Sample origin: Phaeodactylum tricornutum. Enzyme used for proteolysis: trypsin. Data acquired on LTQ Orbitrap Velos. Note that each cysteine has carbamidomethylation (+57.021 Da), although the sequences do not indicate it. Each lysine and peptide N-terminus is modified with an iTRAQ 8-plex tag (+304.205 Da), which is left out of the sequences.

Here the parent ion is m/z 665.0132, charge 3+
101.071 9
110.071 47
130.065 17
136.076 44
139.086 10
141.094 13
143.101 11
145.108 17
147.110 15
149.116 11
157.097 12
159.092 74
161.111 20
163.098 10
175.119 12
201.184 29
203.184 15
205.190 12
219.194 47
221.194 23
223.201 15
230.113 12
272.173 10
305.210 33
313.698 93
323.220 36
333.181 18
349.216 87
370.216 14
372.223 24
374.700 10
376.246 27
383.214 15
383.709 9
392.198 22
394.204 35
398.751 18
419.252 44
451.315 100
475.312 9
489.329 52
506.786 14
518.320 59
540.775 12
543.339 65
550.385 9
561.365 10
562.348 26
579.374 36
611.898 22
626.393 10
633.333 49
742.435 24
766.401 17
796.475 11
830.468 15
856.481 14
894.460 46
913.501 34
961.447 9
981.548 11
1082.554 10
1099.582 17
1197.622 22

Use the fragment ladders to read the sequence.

The precursor at m/z 665.0132 with charge 3+ has a neutral mass of 1992.018 Da.

y series, C-terminal end first, starting from the mass of water plus a proton (19.018):
y1 451.315: +432.297 = K(+304.21)
y2 579.374: +128.059 = Q
y3 742.435: +163.061 = Y
y4 856.481: +114.046 = N
y5 913.501: +57.020 = G
y6 1099.582: +186.081 = W
From the final y ion to the whole peptide (MH+): 893.44 = a stretch that the mass alone does not identify

b ladder as read from the N-terminus, with a proton (1.007) as the base:
b1 419.252: +418.245 = N with the terminal +304.21
b2 518.320: +99.068 = V
b4 766.401: +248.081 = a gap, perhaps M(+15.99) + T
b5 894.460: +128.059 = Q

The steps fix NV<248.081>QWGNYQK, where a mass stands for residues that they leave open.

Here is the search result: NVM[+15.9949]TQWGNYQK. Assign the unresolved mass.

M[+15.9949]T weighs 248.083, for the gap of 248.081.
The whole peptide comes to 1992.035 Da, against 1992.018 measured.

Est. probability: 99%
Labelled peaks: 101.071 -> Q immonium, 136.076 -> Y immonium, 159.092 -> W immonium, 305.210 -> intact tag, 419.252 -> b1, 451.315 -> y1, 518.320 -> b2, 561.365 -> y2-H2O, 562.348 -> y2-NH3, 579.374 -> y2, 742.435 -> y3, 766.401 -> b4, 856.481 -> y4, 894.460 -> b5, 913.501 -> y5, 1082.554 -> y6-NH3, 1099.582 -> y6